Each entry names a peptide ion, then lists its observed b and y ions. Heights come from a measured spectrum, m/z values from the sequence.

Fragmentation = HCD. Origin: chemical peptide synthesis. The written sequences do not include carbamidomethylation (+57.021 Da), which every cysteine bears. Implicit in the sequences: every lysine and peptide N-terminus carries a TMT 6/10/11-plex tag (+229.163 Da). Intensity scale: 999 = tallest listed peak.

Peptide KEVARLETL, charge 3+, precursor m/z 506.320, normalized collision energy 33
```text
132.102; 850 y1+
233.150; 680 y2+
294.218; 319 b1++
358.739; 999 b2++
408.273; 446 b3++
443.792; 340 b4++
521.842; 106 b5++
642.906; 255 b7++
702.414; 340 y6+
801.483; 425 y7+
930.525; 298 y8+
```

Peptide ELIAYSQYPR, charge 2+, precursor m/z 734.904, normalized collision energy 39
```text
175.119; 300 y1+
272.172; 370 y2+
359.213; 999 b1+
435.235; 100 y3+
472.297; 829 b2+
563.294; 100 y4+
585.381; 699 b3+
650.326; 110 y5+
656.418; 969 b4+
813.389; 110 y6+
819.481; 360 b5+
884.426; 230 y7+
906.513; 180 b6+
997.510; 200 y8+
1034.572; 100 b7+
1110.594; 290 y9+
```

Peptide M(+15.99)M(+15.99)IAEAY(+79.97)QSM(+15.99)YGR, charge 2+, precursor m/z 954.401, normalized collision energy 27
```text
175.119; 649 y1+
232.140; 669 y2+
377.206; 949 b1+
395.204; 799 y3+
524.241; 559 b2+
542.239; 270 y4+
629.271; 370 y5+
637.325; 889 b3+
708.362; 739 b4+
757.330; 270 y6+
837.405; 839 b5+
1000.359; 240 y7+
1071.396; 999 y8+
1151.472; 330 b7+
1200.439; 370 y9+
1384.560; 420 y11+
```

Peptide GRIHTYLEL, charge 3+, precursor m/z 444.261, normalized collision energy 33
```text
132.102; 320 y1+
347.222; 70 b4++
397.745; 220 b5++
479.277; 999 b6++
535.819; 649 b7++
600.340; 579 b8++
794.483; 10 b5+
957.547; 20 b6+
```

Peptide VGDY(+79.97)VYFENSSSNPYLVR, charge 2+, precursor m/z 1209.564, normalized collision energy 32
```text
175.119; 460 y1+
274.187; 110 y2+
329.239; 609 b1+
386.260; 160 b2+
387.271; 130 y3+
501.287; 999 b3+
550.335; 20 y4+
647.388; 380 y5+
744.317; 160 b4+
761.430; 100 y6+
843.385; 240 b5+
848.462; 90 y7+
935.495; 100 y8+
1006.448; 240 b6+
1022.527; 100 y9+
1136.569; 240 y10+
1153.517; 150 b7+
1265.612; 140 y11+
1282.559; 130 b8+
1396.602; 60 b9+
1412.680; 180 y12+
1483.634; 20 b10+
1575.744; 180 y13+
1674.812; 70 y14+
1771.741; 90 b13+
1917.842; 100 y15+
```

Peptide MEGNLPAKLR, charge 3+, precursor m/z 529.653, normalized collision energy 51
```text
175.119; 779 y1+
288.203; 110 y2+
358.753; 10 y4++
361.211; 509 b1+
407.279; 50 y5++
490.253; 639 b2+
547.275; 669 b3+
645.461; 20 y3+
661.318; 999 b4+
716.498; 40 y4+
774.402; 190 b5+
813.551; 240 y5+
871.455; 20 b6+
926.635; 20 y6+
1040.678; 10 y7+
1097.699; 30 y8+
1226.742; 20 y9+
```